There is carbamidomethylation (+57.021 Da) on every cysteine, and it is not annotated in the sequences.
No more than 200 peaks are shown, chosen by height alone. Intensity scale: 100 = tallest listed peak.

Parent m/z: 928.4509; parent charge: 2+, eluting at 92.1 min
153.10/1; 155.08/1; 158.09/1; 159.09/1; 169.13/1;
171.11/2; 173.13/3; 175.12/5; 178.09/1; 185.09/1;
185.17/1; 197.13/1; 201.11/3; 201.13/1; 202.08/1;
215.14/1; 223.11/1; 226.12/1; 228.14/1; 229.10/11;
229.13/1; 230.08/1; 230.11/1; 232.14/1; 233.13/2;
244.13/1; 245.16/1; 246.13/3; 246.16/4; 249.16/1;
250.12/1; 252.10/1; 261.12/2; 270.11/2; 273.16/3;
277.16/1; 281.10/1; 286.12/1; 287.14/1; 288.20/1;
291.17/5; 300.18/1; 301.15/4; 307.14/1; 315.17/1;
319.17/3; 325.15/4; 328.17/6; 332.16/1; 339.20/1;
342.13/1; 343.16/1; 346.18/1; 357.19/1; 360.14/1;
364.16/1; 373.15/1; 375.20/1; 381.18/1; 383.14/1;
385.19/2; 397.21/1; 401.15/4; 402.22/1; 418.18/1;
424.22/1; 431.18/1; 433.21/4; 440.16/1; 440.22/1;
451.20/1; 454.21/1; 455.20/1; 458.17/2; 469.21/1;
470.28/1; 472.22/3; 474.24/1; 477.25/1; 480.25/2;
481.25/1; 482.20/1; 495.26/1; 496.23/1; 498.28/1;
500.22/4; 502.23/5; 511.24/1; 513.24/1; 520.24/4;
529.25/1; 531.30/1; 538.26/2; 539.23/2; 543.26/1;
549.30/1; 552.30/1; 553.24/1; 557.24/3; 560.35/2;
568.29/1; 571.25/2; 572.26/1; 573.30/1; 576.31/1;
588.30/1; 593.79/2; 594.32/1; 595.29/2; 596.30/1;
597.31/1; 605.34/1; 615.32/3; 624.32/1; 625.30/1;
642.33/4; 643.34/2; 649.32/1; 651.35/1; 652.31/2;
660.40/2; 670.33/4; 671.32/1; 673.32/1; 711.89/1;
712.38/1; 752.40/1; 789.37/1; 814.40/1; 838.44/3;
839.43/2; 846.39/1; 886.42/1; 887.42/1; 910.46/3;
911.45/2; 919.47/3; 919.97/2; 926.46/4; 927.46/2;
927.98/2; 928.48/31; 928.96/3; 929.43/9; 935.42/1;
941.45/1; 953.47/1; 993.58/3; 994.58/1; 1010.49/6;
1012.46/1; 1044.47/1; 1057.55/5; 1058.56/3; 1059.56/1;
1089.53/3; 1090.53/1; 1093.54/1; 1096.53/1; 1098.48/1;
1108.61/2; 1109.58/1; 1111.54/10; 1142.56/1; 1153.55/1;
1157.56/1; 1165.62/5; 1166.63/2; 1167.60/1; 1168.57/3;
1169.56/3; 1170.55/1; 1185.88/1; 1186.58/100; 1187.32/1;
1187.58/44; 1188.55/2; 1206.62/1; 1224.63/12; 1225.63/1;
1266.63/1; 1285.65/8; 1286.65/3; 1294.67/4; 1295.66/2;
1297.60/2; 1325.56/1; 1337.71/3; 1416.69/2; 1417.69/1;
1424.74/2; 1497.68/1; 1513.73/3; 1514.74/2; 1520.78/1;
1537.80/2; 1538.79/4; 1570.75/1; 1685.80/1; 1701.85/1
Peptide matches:
  GLN[Deamidated]GPMVPYSSTLYEAR, 98%
PTMs: deamidation on N3
Calculated mass: 1854.8822 Da
Mass error: +2.7 ppm
Measured neutral mass: 1854.887 Da
Ion assignments:
1186.58: y10
1187.58: y10 isotope
229.10: int PM
1285.65: y11
328.17: int PMV
175.12: y1
401.15: int N[Deamidated]GPM
246.16: y2
926.46: y8
325.15: b4-H2O
670.33: b7
642.33: a7
1286.65: y11 isotope
1169.56: y10-NH3
1513.73: y13
1168.57: y10-H2O
201.11: int PM-CO
1089.53: y9
571.25: b6
1514.74: y13 isotope
839.43: y7
233.13: int PY-CO
261.12: int PY
270.11: int N[Deamidated]GP
385.19: int GPMV
171.11: b2
538.26: y4
643.34: a7 isotope
1416.69: y12
652.31: b7-H2O
593.79: y10²⁺
215.14: int TL
1090.53: y9 isotope
286.12: int GPM
197.13: int VP
649.32: int PYSSTL
752.40: y6
153.10: b2-H2O
543.26: a6
375.20: y3
1685.80: y15
357.19: y3-H2O
651.35: y5
315.17: a4
671.32: b7 isotope
343.16: b4
249.16: int LY-CO
277.16: int LY
155.08: int GP
158.09: y1-NH3
1417.69: y12 isotope
229.13: y2-NH3
169.13: int VP-CO
572.26: b6 isotope
1570.75: y14

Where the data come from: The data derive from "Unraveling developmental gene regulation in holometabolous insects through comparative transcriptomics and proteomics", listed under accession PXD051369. Sample origin: Bombyx mori. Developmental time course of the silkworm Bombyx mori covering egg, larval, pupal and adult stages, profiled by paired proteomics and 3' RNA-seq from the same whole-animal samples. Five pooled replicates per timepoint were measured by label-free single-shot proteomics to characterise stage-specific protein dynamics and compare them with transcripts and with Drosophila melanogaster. The sample: material: whole animal; time: pupa, day 3 post-pupation; stage: pupa. Proteolytic enzyme: trypsin. Fragmentation was carried out by HCD, with Orbitrap Exploris 480 as the instrument.